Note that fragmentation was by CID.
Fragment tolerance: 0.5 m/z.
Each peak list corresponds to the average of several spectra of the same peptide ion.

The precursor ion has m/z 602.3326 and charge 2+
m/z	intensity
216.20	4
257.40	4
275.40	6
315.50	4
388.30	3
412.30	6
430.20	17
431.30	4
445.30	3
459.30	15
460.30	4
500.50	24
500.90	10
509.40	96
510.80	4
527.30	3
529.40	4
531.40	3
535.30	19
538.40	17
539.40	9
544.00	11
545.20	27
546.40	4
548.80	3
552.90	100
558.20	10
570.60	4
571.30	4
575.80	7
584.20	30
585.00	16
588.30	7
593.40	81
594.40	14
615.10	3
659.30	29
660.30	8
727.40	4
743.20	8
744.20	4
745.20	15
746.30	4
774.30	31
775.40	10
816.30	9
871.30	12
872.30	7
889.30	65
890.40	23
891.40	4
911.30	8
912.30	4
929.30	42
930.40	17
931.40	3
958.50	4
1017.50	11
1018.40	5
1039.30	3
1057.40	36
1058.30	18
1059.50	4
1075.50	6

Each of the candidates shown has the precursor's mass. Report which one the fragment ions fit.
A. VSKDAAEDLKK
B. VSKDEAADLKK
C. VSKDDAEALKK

Option C. How many b and y ions does each candidate match? 15 for A, 14 for B and 19 for C.

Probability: 99%
Assignments:
- 388.30: y3
- 430.20: b4
- 431.30: b4 isotope
- 445.30: y8++
- 459.30: y4
- 460.30: y4 isotope
- 509.40: y9++
- 545.20: b5
- 552.90: y10++
- 571.30: y5-NH3
- 588.30: y5
- 593.40: p-H2O++
- 659.30: y6
- 660.30: y6 isotope
- 745.20: b7
- 746.30: b7 isotope
- 774.30: y7
- 775.40: y7 isotope
- 816.30: b8
- 871.30: y8-H2O
- 889.30: y8
- 890.40: y8 isotope
- 911.30: b9-H2O
- 929.30: b9
- 930.40: b9 isotope
- 1017.50: y9
- 1018.40: y9 isotope
- 1057.40: b10
- 1058.30: b10 isotope